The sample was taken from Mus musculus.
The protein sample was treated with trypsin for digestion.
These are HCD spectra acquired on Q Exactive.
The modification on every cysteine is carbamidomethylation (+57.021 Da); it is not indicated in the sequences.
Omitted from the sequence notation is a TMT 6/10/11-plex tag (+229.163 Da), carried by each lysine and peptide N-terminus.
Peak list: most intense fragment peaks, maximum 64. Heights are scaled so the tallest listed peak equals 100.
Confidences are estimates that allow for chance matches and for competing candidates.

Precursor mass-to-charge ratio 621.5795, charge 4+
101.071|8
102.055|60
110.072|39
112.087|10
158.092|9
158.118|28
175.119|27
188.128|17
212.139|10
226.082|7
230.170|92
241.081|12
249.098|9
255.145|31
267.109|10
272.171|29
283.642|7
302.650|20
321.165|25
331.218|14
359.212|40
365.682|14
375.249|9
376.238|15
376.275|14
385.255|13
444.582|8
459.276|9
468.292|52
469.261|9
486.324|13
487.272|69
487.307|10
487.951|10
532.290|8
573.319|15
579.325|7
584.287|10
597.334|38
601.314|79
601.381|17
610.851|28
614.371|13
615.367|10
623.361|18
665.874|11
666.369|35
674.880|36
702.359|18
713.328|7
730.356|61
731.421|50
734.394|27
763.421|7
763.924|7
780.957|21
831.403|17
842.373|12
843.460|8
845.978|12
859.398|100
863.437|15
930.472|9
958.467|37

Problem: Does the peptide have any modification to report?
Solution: Yes, the peptide bears oxidation on M13.

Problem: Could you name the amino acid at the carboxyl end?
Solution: The residue is arginine (R).

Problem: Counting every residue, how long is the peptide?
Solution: The peptide is 16 residues long.

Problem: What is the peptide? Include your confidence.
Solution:
1) EQNEEVIQKEHEM[Oxidation]LPR (99%)

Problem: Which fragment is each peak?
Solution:
mz,ion
101.07,imm(Q)
102.06,imm(E)
110.07,imm(H)
112.09,imm(R-NH3)
158.09,y1-NH3
175.12,y1
230.17,intact tag
249.10,internal EH-H2O
255.15,y2-NH3
267.11,internal EH
272.17,y2
331.22,a1
359.21,b1
385.26,y3
459.28,a2
468.29,y4-CH4SO
469.26,b2-H2O
486.32,internal QK
487.27,b2
487.31,internal KE
532.29,y4
573.32,a3
584.29,b3-NH3
597.33,y5-CH4SO
601.31,b3
615.37,internal QKE
702.36,a4
713.33,b4-NH3
730.36,b4
731.42,y10-CH4SO 2+
734.39,y6-CH4SO
763.42,y10 2+
763.92,y10 2+ 13C
831.40,a5
842.37,b5-NH3
843.46,b10 2+
859.40,b5
863.44,y7-CH4SO
930.47,a6
958.47,b6